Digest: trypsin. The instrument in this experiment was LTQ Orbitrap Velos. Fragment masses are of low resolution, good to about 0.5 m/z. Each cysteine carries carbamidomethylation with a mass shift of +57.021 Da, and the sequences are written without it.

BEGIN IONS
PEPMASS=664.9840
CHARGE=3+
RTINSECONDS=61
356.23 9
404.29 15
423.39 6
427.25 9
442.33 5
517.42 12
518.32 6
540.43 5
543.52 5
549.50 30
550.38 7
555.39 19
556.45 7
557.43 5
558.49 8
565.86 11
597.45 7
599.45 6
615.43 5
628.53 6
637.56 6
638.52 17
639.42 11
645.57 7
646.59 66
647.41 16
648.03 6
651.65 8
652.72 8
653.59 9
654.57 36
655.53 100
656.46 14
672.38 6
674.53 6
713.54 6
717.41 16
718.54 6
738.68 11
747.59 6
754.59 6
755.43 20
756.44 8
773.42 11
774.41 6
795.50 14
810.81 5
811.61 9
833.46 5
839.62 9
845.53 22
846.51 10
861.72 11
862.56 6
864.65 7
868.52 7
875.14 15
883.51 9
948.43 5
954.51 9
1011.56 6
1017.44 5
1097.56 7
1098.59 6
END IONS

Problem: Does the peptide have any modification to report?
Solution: No, none.

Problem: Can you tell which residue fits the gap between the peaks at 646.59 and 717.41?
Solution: Delta = 70.82; match: alanine (A) (residue mass 71.04).

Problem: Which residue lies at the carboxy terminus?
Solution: Arginine (R).

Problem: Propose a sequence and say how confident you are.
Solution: STNSQSDLDSIQAEITQR [99%]

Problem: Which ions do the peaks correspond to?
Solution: 404.29 = y3, 517.42 = y4, 646.59 = y5, 717.41 = y6, 845.53 = y7, 423.39 = y7++, 637.56 = y11++, 738.68 = y13++, 833.46 = b8, 948.43 = b9, 674.53 = b13++, 795.50 = b15++, 1017.44 = b10-H2O, 565.86 = b11-H2O++, 647.41 = y5 13C, 718.54 = y6 13C, 846.51 = y7 13C

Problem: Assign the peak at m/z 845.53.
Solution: The peak at m/z 845.53 belongs to y7, i.e. the last 7 residues (QAEITQR), charge 1+.

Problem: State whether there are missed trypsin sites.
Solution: No.

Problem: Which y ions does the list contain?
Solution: y3, y4, y5, y6, y7, y11 and y13.